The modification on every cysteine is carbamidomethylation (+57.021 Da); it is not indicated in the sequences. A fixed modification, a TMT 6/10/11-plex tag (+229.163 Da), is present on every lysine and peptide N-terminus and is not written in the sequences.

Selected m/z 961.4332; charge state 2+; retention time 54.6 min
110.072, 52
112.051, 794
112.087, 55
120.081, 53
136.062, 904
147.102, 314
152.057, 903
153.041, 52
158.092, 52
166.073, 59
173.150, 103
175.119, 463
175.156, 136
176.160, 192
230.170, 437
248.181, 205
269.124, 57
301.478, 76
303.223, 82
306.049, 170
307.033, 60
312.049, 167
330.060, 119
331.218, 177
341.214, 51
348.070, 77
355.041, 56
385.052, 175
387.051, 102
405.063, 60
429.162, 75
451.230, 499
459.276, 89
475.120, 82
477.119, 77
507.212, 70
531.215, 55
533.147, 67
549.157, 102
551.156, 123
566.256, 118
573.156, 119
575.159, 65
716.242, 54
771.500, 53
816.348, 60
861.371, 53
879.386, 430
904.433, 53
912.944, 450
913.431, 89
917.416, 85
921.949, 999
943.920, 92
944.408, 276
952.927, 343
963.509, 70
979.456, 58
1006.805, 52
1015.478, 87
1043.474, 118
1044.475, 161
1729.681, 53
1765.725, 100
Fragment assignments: 175.119 is y1 +R | 451.230 is y3 +FE | 566.256 is y4 +D | 879.386 is y7 +PSE | 331.218 is b1 +T | 459.276 is b2 +Q | 816.348 is b4 +Y[Phospho]N | 944.408 is b5 +Q | 1043.474 is b6 +V | 158.092 is y1-NH3 | 861.371 is y7-H2O | 303.223 is a1 | 1015.478 is a6 | 429.162 is PSED internal | 112.087 is imm R-NH3 | 120.081 is imm F | 230.170 is whole tag
Match: TQY[Phospho]NQVPSEDFER, probability 99%
Precursor error: +3.2 ppm
Backbone bonds with an ion: 8 of 12
Protein's organism: Homo sapiens
Measured neutral mass: 1920.852 Da
Residues whose order the peaks leave open: Y3-N4, P7-E9, F11-E12

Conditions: Species: Homo sapiens. Enzymatic digestion was performed using trypsin. Fragmentation used: HCD.